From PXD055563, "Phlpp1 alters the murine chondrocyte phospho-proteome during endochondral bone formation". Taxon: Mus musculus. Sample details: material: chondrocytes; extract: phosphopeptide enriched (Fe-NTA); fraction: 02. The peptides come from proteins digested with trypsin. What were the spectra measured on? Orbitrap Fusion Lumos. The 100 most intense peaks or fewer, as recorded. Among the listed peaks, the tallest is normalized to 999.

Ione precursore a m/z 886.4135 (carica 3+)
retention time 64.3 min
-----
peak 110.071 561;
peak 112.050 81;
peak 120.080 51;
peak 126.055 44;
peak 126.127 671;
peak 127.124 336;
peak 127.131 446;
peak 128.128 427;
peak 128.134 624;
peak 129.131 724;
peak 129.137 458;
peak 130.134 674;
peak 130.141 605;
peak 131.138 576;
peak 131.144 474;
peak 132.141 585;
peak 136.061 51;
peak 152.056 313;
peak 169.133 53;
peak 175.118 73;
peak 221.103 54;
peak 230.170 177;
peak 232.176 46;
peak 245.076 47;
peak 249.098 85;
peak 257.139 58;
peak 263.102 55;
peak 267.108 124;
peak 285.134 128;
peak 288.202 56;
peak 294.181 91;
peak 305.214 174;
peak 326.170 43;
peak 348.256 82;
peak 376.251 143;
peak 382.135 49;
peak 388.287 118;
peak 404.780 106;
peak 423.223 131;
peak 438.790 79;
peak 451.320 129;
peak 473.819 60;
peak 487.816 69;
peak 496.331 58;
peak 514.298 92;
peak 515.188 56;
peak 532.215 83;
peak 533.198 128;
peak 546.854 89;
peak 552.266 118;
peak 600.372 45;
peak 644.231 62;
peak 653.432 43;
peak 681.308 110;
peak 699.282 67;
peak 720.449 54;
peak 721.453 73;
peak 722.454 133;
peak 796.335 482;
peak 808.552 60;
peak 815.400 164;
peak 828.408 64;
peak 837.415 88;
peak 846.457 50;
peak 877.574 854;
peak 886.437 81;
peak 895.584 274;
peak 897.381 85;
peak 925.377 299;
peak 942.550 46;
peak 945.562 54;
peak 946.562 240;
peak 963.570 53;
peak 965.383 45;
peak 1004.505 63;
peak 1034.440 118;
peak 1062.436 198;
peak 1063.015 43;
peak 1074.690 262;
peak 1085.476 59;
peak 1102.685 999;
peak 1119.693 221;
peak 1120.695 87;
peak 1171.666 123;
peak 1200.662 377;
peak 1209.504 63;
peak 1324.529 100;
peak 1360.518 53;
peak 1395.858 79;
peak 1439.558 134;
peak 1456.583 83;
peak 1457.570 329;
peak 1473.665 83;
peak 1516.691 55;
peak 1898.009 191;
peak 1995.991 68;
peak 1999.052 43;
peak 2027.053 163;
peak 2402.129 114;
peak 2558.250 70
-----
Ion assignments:
533.198	y4
1360.518	y11
1457.570	y12
376.251	b1
808.552	b2
404.780	b2++
1200.662	b5
1995.991	b12
1063.015	b13++
515.188	y4-H2O
644.231	y5-H2O
1439.558	y12-H2O
877.574	b3-H3PO4
487.816	b4-H3PO4++
1102.685	b5-H3PO4
600.372	b6-H3PO4++
1395.858	b8-H3PO4
1898.009	b12-H3PO4
2027.053	b13-H3PO4
348.256	a1
245.076	internal-ED
249.098	internal-EH-H2O
257.139	internal-HF-CO
263.102	internal-FD
267.108	internal-EH
285.134	internal-HF
294.181	internal-PPV
326.170	internal-PVE
382.135	internal-DEH
423.223	internal-PPVE
552.266	internal-PPVEE
681.308	internal-PPVEEE
699.282	internal-PVEEED
110.071	imm H
120.080	imm F
305.214	whole tag
126.127	reporter
127.124	reporter
127.131	reporter
128.128	reporter
128.134	reporter
129.131	reporter
129.137	reporter
130.134	reporter
130.141	reporter
131.138	reporter
131.144	reporter
132.141	reporter
First choice: [+304.2071]-AK[+304.2071]S[+79.9663]PQPPVEEEDEHFDD
How sure: almost certain
Modified residues: a TMTpro tag on the N-terminus, a TMTpro tag on K2 and phosphorylation on S3
Theoretical neutral mass: 2656.2191 Da
Protein: Heterogeneous nuclear ribonucleoprotein U (Hnrnpu, Q8VEK3)
Location: 245-261
Protein's organism: Mus musculus
Specificity: one end was not made by the enzyme